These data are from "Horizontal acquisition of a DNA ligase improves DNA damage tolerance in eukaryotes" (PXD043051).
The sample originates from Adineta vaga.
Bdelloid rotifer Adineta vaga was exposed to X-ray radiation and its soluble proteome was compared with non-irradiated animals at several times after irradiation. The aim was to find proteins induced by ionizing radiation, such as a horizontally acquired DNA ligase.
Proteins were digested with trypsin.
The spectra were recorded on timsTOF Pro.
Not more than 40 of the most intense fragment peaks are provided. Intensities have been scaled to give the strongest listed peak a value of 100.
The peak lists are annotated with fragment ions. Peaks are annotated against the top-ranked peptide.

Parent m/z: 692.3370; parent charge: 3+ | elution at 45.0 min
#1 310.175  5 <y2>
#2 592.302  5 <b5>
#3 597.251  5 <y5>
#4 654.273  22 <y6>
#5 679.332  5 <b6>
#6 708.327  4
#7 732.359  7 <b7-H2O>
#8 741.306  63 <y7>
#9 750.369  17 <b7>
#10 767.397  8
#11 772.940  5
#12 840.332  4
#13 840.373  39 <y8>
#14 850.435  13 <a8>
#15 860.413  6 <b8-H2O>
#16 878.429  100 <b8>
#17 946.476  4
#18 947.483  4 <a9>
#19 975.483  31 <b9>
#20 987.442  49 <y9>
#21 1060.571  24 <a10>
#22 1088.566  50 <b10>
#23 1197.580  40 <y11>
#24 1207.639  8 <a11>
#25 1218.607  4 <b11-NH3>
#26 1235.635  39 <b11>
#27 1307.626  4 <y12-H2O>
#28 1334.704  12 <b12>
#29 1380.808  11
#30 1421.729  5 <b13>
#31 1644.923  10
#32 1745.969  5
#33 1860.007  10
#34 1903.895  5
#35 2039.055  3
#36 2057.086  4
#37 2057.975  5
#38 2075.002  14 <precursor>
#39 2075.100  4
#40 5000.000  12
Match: GIHFHSAQPLFVSGGDDYK (confidence 0.99)
Modified residues: none | Molecular formula: C95H135N25O28 | Calculated mass: 2073.9908 Da | Precursor error: -0.8 ppm | Intensity explained: 86% | Observed mass: 2073.989 Da